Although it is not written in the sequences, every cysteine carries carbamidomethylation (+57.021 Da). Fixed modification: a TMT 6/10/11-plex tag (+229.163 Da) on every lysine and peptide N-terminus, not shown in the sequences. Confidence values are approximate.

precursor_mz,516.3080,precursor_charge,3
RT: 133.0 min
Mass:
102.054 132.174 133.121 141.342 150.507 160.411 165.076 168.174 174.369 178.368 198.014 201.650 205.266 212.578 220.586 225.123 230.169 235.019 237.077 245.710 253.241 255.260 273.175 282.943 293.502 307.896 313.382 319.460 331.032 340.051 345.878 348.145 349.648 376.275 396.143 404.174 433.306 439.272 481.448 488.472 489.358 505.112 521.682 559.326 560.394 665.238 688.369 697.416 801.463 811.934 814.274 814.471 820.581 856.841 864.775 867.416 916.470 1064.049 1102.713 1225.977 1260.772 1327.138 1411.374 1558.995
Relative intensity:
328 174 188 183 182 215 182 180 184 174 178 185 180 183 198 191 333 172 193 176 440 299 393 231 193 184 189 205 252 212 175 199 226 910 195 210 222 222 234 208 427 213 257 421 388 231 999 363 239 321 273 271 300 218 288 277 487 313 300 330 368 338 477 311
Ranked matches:
1. VTEEIDAAIK (prob. 0.99)
Modifications: only the fixed ones | Theoretical neutral mass: 1545.9020 Da | Error: +0.1 ppm | Bond coverage: 7 of 9 | Protein match: Formimidoyltransferase-cyclodeaminase (MGAL_10B006279, A0A8B6BG81) | Taxon: Mytilus galloprovincialis | Observed mass: 1545.902 Da | Order not fixed by the main ion series: V1-E3
Peak identities:
b4	688.369
y1	376.275
b6	916.470
y2	489.358
b3	559.326
y3	560.394
intact tag	230.169
imm(E)	102.054
b5	801.463

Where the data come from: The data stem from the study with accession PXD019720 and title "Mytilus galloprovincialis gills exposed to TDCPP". The sample originates from Mytilus galloprovincialis. Experimental condition: run type: fraction series; material: gills; mixed conditions: control, solvent control (acetone) and TDCPP 10 µg/L at 7 and 28 days; extract: high pH reversed-phase peptide fraction; fraction: fraction 3. Protease used: trypsin. The experiment used LTQ Orbitrap Elite as its mass spectrometer.